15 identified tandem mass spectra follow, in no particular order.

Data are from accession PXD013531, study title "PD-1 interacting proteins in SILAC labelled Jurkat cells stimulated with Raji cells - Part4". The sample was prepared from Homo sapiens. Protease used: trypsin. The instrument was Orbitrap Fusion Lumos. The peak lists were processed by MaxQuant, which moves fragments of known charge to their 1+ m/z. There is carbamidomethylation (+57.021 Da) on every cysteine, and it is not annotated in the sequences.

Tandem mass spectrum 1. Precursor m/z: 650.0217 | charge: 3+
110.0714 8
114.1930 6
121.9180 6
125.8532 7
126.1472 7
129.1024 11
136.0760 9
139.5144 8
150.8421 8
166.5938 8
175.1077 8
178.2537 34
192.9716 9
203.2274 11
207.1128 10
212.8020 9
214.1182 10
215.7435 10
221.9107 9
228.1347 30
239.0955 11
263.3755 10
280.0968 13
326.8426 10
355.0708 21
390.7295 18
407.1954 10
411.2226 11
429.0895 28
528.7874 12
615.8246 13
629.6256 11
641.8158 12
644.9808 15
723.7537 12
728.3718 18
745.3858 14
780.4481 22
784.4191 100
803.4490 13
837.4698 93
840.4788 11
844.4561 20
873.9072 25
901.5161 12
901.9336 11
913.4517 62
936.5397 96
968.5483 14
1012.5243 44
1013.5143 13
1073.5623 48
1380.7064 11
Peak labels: y6(2+) at 390.7295, b6 at 728.3718, y6 at 780.4481, y7 at 837.4698, b8 at 913.4517, y8 at 936.5397, b9 at 1012.5243
Likeliest peptide: R[Label:13C(6)15N(4)]QFASQANVVGPWIQTK[Label:13C(6)15N(2)] - good
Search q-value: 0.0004; Organism: Homo sapiens; Observed mass: 1947.043 Da

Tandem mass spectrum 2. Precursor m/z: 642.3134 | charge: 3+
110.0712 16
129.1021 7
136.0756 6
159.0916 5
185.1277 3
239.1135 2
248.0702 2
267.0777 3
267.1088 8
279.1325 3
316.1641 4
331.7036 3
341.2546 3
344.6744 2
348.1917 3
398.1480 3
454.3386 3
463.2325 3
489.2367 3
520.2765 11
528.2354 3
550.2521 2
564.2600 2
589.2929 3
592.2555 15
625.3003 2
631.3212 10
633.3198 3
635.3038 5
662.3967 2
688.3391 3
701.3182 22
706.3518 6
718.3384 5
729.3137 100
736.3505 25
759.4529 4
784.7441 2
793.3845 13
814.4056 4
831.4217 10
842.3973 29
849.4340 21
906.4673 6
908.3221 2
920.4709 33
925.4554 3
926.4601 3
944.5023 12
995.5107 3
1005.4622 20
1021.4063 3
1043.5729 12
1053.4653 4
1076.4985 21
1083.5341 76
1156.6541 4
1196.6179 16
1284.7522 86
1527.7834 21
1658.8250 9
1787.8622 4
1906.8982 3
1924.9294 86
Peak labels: imm(H) at 110.0712, imm(Y) at 136.0756, y1 at 185.1277, a2 at 239.1135, b2 at 267.1088, y2 at 348.1917, b3 at 398.1480, y4 at 520.2765, a5 at 564.2600, b5 at 592.2555, y5 at 635.3038, a6 at 701.3182, y6-18 at 718.3384, b6 at 729.3137, y6 at 736.3505, a7 at 814.4056, y7-18 at 831.4217, b7 at 842.3973, y7 at 849.4340, y8 at 920.4709, b8 at 1005.4622, b9 at 1076.4985, y9 at 1083.5341, y10 at 1196.6179, y13 at 1527.7834, y14 at 1658.8250, y15 at 1787.8622, parent at 1924.9294
Likeliest peptide: HEMPPHIYAITDTAYR[Label:13C(6)15N(4)] - firm
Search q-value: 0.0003; Organism: Homo sapiens; Observed mass: 1923.918 Da

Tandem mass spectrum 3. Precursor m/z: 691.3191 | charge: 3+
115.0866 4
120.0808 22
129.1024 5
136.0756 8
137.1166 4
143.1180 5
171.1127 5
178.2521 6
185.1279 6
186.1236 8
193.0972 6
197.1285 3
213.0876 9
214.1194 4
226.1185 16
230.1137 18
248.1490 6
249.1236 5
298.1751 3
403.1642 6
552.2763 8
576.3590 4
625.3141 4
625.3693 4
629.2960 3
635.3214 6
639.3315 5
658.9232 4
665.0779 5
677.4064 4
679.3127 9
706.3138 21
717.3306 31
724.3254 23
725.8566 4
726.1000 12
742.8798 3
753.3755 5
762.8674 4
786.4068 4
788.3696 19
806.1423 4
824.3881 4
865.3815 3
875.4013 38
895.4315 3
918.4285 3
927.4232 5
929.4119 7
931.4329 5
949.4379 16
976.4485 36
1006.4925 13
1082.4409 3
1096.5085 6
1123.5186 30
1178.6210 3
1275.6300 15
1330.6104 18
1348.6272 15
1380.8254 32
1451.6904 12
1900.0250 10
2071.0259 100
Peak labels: imm(F) at 120.0808, y1-18 at 137.1166, b2-18 at 248.1490, b6-18 at 706.3138, y6 at 717.3306, b6 at 724.3254, y7 at 788.3696, y8 at 875.4013, b8-18 at 931.4329, b8 at 949.4379, y9 at 976.4485, b9 at 1096.5085, y10 at 1123.5186, y12-18 at 1330.6104, y12 at 1348.6272
Likeliest peptide: EK[Label:13C(6)15N(2)]EDDVPQFTSAGENFDK[Label:13C(6)15N(2)] - good
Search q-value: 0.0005; Organism: Homo sapiens; Observed mass: 2070.935 Da

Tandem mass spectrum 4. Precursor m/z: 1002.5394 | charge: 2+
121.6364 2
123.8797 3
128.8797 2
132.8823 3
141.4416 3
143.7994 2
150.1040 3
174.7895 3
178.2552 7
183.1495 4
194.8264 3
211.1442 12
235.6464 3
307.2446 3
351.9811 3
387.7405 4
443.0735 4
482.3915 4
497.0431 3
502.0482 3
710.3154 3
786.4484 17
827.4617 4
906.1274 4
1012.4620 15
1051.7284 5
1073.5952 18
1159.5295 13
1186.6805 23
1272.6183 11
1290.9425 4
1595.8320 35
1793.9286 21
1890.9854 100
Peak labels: a2 at 183.1495, b2 at 211.1442, y9 at 1012.4620, y10 at 1159.5295, y11 at 1272.6183, y14 at 1595.8320, y16 at 1793.9286, y17 at 1890.9854
Likeliest peptide: LPPTPLLLFPEEEATNGR[Label:13C(6)15N(4)] - good
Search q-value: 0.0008; Organism: Homo sapiens; Observed mass: 2003.064 Da

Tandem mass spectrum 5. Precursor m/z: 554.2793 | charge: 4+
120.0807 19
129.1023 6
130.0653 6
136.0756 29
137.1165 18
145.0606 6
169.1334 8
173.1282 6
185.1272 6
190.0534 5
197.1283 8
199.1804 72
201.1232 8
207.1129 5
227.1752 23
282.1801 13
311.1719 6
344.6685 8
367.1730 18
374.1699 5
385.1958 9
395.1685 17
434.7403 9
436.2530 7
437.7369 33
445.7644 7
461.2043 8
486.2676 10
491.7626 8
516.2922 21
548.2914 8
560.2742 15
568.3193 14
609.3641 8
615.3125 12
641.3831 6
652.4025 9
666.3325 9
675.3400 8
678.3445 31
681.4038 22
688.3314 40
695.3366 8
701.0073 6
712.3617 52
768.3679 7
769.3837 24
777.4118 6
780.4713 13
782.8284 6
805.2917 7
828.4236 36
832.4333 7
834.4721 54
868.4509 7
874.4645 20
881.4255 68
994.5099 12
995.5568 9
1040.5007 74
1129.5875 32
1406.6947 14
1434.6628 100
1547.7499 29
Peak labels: imm(F) at 120.0807, imm(Y) at 136.0756, y1 at 185.1272, y2 at 282.1801, y7(2+) at 434.7403, y8(2+) at 491.7626, y4 at 516.2922, y5 at 652.4025, y11-18(2+) at 666.3325, y11(2+) at 675.3400, y12-17(2+) at 695.3366, y17(3+) at 701.0073, y13(2+) at 768.3679, y9 at 1129.5875, y12 at 1406.6947
Likeliest peptide: LK[Label:13C(6)15N(2)]NWEEGGYFNTDK[Label:13C(6)15N(2)]PHPR[Label:13C(6)15N(4)] - firm
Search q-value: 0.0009; Organism: Homo sapiens; Observed mass: 2213.088 Da

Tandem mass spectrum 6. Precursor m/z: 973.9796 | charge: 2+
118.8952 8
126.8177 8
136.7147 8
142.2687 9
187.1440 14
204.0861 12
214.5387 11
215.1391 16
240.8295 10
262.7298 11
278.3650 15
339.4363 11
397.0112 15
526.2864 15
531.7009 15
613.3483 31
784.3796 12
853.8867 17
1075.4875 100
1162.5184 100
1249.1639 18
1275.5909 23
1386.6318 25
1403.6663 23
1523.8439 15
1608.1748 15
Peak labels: a2 at 187.1440, b2 at 215.1391, b5-18 at 526.2864, y8 at 1075.4875, y9 at 1162.5184, y10 at 1275.5909, y11-17 at 1386.6318, y11 at 1403.6663
Likeliest peptide: TIESIQLSPEEYECLK[Label:13C(6)15N(2)] - good
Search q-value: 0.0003; Organism: Homo sapiens; Observed mass: 1945.945 Da

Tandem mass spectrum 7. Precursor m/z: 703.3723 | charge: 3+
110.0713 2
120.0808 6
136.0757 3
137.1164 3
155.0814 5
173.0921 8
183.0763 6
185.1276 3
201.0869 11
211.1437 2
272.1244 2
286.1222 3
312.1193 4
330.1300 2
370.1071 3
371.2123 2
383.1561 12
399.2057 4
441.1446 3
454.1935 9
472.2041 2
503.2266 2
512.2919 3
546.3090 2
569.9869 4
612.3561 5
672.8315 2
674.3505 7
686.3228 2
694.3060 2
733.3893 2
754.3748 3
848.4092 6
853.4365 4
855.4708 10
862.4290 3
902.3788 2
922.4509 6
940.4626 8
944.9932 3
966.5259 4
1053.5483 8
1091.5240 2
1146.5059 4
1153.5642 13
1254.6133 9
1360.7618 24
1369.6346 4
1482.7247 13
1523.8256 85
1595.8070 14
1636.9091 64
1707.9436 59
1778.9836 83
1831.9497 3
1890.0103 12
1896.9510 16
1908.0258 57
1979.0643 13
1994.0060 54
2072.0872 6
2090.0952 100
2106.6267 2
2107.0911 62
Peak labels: imm(H) at 110.0713, imm(F) at 120.0808, imm(Y) at 136.0757, a2 at 173.0921, b2-18 at 183.0763, y1 at 185.1276, b2 at 201.0869, int AEA at 272.1244, b3-18 at 312.1193, b3 at 330.1300, b4-18 at 383.1561, b5-18 at 454.1935, b5 at 472.2041, y9(2+) at 612.3561, y10 at 1360.7618, y11 at 1523.8256, y12 at 1636.9091, y13 at 1707.9436, y14 at 1778.9836, y15-18 at 1890.0103, y15 at 1908.0258, y16 at 1979.0643
Likeliest peptide: EAEAAIYHLQLFEELR[Label:13C(6)15N(4)]R[Label:13C(6)15N(4)] - firm
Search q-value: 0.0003; Organism: Homo sapiens; Observed mass: 2107.095 Da

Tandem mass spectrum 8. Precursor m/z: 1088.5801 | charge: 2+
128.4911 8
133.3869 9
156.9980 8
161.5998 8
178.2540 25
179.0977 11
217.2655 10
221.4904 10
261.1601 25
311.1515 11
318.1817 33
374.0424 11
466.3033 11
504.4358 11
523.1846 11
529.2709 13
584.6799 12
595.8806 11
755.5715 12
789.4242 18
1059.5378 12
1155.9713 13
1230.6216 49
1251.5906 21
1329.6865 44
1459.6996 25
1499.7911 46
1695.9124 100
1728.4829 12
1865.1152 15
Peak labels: b2 at 261.1601, b3 at 318.1817, int PVGIV at 466.3033, y5 at 529.2709, y7 at 789.4242, y12 at 1230.6216, y13 at 1329.6865, y15 at 1499.7911, y17 at 1695.9124
Likeliest peptide: IFGYPVGIVGNNGVLFSESAK[Label:13C(6)15N(2)] - good
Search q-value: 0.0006; Organism: Homo sapiens; Observed mass: 2175.146 Da

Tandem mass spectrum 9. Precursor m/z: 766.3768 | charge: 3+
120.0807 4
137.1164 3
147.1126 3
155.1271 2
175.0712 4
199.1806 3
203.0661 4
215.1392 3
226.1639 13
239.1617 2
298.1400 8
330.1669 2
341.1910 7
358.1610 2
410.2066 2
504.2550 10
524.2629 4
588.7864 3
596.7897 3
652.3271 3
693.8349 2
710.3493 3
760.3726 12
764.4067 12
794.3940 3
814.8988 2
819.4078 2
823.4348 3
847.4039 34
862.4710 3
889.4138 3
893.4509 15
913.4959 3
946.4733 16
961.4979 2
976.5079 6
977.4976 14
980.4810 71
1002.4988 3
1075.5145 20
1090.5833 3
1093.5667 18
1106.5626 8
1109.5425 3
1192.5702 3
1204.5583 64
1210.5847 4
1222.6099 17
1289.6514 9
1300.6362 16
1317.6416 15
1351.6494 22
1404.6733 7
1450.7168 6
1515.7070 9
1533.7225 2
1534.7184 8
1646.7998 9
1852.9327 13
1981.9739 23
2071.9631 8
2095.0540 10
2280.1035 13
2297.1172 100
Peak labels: imm(F) at 120.0807, y1-18 at 137.1164, y1 at 155.1271, a2 at 175.0712, b2 at 203.0661, y2 at 226.1639, b3-18 at 298.1400, int SIE at 330.1669, y3 at 341.1910, int VEE at 358.1610, y4 at 504.2550, b12-18(2+) at 693.8349, b6 at 710.3493, parent-18(3+) at 760.3726, y6 at 764.4067, y13(2+) at 794.3940, b14-18(2+) at 814.8988, a7 at 819.4078, b7 at 847.4039, y7 at 893.4509, b8 at 946.4733, y8 at 980.4810, b9 at 1075.5145, y9 at 1093.5667, b10 at 1204.5583, y10 at 1222.6099, a11 at 1289.6514, b11 at 1317.6416, y11 at 1351.6494, b12 at 1404.6733, y12 at 1450.7168, b13-18 at 1515.7070, b13 at 1533.7225, b14 at 1646.7998, y15 at 1852.9327, y16 at 1981.9739, b17 at 2071.9631, y17 at 2095.0540, parent at 2297.1172
Likeliest peptide: DSIEK[Label:13C(6)15N(2)]EHVEEISELFYDAK[Label:13C(6)15N(2)] - firm
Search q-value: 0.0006; Organism: Homo sapiens; Observed mass: 2296.109 Da

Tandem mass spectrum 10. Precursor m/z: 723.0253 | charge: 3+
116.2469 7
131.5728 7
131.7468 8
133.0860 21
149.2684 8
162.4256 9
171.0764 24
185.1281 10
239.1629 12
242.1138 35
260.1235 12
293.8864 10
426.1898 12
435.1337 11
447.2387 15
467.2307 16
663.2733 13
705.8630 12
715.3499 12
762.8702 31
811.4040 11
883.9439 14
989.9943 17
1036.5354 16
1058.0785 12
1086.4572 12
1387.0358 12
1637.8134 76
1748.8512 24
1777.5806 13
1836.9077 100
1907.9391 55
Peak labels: b2-18 at 171.0764, b3-18 at 242.1138, b3 at 260.1235, y6 at 715.3499, y13(2+) at 762.8702, y7-17 at 811.4040, y18(2+) at 989.9943, y9 at 1036.5354, y14 at 1637.8134, y15-17 at 1748.8512, y16 at 1836.9077, y17 at 1907.9391
Likeliest peptide: TSAAAQLDELMAHLTEMQAK[Label:13C(6)15N(2)] - good
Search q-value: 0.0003; Organism: Homo sapiens; Observed mass: 2166.054 Da

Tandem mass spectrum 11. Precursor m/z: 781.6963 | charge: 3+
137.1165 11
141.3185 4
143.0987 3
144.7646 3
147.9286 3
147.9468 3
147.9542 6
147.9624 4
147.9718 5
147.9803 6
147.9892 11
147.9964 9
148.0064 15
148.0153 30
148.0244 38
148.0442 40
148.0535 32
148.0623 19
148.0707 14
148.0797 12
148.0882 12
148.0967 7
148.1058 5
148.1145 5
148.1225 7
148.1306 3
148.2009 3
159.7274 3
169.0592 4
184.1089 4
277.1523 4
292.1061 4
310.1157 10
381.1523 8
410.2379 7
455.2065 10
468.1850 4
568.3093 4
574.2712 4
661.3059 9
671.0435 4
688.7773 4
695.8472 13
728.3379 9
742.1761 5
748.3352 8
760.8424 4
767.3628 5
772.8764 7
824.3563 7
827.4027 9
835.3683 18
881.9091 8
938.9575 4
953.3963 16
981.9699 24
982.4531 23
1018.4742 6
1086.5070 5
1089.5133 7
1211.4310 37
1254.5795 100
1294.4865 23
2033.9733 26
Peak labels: b3-18 at 292.1061, b3 at 310.1157, b4 at 381.1523, y4 at 410.2379, b5 at 468.1850, y6 at 568.3093, y14(2+) at 695.8472, y7 at 728.3379, b8 at 824.3563, y8 at 827.4027, y17(2+) at 881.9091, b9 at 953.3963, y19(2+) at 981.9699, b10 at 1089.5133, y13 at 1254.5795, y20 at 2033.9733
Likeliest peptide: GDHASLENEK[Label:13C(6)15N(2)]PGTGDVCSAPAGR[Label:13C(6)15N(4)] - firm
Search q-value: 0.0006; Organism: Homo sapiens; Observed mass: 2342.067 Da

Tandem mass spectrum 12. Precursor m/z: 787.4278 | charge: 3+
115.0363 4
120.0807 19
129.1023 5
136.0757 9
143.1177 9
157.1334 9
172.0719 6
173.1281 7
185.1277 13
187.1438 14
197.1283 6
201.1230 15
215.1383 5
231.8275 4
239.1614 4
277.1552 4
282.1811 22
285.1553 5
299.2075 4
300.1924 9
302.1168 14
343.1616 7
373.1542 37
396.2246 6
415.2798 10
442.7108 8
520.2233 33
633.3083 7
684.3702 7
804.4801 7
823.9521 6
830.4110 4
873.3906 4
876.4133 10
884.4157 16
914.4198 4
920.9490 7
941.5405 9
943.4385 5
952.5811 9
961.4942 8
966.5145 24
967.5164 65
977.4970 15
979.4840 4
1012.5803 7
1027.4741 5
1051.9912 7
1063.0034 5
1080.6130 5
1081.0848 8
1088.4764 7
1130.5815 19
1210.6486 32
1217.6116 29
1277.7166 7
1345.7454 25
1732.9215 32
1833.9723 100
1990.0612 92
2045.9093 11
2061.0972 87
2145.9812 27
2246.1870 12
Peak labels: imm(Y) at 136.0757, int LA-28 at 157.1334, a2 at 173.1281, int LA at 185.1277, b2 at 201.1230, int YL at 277.1552, b3-18 at 282.1811, b3 at 300.1924, y7 at 804.4801, y8 at 941.5405, y9 at 1012.5803, b13-18 at 1217.6116, y12 at 1345.7454, y16 at 1732.9215, y17 at 1833.9723, y19 at 1990.0612, y20 at 2061.0972
Likeliest peptide: ISVAGVTSSNVGYLAHAIHQVTK[Label:13C(6)15N(2)] - good
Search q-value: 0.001; Organism: Homo sapiens; Observed mass: 2359.262 Da

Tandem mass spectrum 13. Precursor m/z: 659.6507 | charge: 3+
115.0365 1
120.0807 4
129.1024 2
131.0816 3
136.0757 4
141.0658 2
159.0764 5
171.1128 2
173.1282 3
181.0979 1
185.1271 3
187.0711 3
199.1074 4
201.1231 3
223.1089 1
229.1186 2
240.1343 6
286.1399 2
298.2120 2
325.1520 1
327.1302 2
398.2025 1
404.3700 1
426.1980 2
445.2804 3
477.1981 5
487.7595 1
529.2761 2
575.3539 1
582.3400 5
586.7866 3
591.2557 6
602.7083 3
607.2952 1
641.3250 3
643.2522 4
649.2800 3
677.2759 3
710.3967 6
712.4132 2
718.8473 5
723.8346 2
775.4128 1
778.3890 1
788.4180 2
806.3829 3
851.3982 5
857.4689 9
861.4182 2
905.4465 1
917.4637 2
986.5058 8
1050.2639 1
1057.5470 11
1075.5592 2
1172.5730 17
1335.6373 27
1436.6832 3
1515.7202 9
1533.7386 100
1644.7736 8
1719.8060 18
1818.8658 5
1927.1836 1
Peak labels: imm(F) at 120.0807, a2 at 131.0816, imm(Y) at 136.0757, b2-18 at 141.0658, b2 at 159.0764, int PT-28 at 171.1128, int TV-28 at 173.1282, int PT-18 at 181.0979, y1 at 185.1271, int GE at 187.0711, int PT at 199.1074, int TV at 201.1231, b3-18 at 240.1343, int VGE at 286.1399, y2 at 298.2120, b5-18 at 426.1980, y3 at 445.2804, int PTYD at 477.1981, y8(2+) at 529.2761, y4 at 582.3400, y9(2+) at 586.7866, int PTYDAE at 677.2759, y5 at 710.3967, y11(2+) at 718.8473, y14-18(2+) at 851.3982, y6 at 857.4689, y7 at 986.5058, y8 at 1057.5470, y9 at 1172.5730, y10 at 1335.6373, y11 at 1436.6832, y12-18 at 1515.7202, y12 at 1533.7386, y13-18 at 1644.7736, y14 at 1719.8060, y15 at 1818.8658
Likeliest peptide: GTVGEPTYDAEFQHFLR[Label:13C(6)15N(4)] - firm
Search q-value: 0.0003; Organism: Homo sapiens; Observed mass: 1975.930 Da

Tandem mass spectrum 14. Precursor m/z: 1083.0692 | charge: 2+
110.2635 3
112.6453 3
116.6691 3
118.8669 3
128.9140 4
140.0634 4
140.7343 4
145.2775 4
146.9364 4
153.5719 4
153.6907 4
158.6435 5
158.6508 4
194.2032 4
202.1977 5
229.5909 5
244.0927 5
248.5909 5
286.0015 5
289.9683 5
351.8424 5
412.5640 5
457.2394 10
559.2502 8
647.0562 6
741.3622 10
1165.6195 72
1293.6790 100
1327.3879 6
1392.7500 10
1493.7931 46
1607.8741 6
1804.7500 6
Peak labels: int DQ at 244.0927, y5 at 457.2394, b5 at 559.2502, y12 at 1165.6195, y14 at 1293.6790, y15 at 1392.7500, y16 at 1493.7931
Likeliest peptide: IMDQAITVGAPVIGLNDSGGAR[Label:13C(6)15N(4)] - good
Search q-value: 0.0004; Organism: Homo sapiens; Observed mass: 2164.124 Da

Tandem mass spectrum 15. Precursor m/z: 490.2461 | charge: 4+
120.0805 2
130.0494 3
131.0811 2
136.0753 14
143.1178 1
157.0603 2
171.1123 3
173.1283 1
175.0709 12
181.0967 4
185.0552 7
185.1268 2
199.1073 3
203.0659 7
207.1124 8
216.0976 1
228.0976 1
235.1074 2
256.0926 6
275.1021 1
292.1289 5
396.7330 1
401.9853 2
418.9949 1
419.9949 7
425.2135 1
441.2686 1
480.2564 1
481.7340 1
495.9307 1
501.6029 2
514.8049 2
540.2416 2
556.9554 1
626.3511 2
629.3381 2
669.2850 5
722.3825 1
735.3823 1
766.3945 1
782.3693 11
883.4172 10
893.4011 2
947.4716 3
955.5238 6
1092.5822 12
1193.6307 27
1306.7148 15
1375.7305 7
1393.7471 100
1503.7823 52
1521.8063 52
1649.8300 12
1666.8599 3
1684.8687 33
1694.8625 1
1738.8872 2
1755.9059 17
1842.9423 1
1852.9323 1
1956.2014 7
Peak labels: imm(Y) at 136.0753, a2 at 175.0709, b2-18 at 185.0552, y1 at 185.1268, b2 at 203.0659, int AY-28 at 207.1124, int QS at 216.0976, int AY at 235.1074, b3-18 at 256.0926, int YQ at 292.1289, y7(2+) at 396.7330, y6 at 626.3511, y8 at 955.5238, y9 at 1092.5822, y10 at 1193.6307, y11 at 1306.7148, y12-18 at 1375.7305, y12 at 1393.7471, y13-18 at 1503.7823, y13 at 1521.8063, y14-18 at 1666.8599, y14 at 1684.8687, y15-17 at 1738.8872, y15 at 1755.9059, y16 at 1842.9423
Likeliest peptide: DSAYQSITHYR[Label:13C(6)15N(4)]PVSASR[Label:13C(6)15N(4)] - firm
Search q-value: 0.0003; Organism: Homo sapiens; Observed mass: 1956.955 Da